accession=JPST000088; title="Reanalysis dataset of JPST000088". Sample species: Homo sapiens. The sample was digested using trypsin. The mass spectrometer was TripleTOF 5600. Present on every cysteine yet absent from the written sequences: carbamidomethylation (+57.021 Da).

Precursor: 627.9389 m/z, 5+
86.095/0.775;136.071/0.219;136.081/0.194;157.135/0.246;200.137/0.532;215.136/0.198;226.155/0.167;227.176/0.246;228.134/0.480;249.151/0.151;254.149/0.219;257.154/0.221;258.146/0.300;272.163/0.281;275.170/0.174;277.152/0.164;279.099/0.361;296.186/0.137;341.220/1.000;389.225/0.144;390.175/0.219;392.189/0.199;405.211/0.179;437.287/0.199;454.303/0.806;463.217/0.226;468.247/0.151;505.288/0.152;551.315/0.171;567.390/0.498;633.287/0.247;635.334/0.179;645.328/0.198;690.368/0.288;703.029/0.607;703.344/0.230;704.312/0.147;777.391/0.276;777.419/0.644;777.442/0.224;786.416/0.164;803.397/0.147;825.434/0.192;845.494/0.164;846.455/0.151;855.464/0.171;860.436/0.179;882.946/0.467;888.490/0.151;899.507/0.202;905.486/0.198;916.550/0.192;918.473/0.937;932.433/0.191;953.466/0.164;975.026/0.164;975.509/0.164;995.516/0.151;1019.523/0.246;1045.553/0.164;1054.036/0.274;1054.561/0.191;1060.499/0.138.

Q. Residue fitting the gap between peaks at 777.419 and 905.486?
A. They sit 128.067 apart, and that matches glutamine (Q) (residue mass 128.059).

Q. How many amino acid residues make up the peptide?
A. Its length is 28 residues.

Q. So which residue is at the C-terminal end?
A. The residue is lysine (K).

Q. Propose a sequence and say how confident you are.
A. NLLILYDAIGTLADSVGHHLNQPEYIQK (prob. 99%)

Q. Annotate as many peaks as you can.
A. y2 275.170; y4 551.315; y6 777.419; y7 905.486; y8 1019.523; y10++ 635.334; y14++ 825.434; y15++ 882.946; y16++ 918.473; y19++ 1054.036; y19+++ 703.029; b2 228.134; b3 341.220; b4 454.303; b5 567.390; b7 845.494; y2-NH3 258.146; b8-NH3 899.507; a2 200.137; internal LL 227.176; internal IGT 272.163; internal YD 279.099; imm(L/I) 86.095

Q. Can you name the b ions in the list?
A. b2, b3, b4, b5 and b7.

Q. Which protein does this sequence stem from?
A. Transportin-2 (TNPO2, O14787), residues 534 to 561.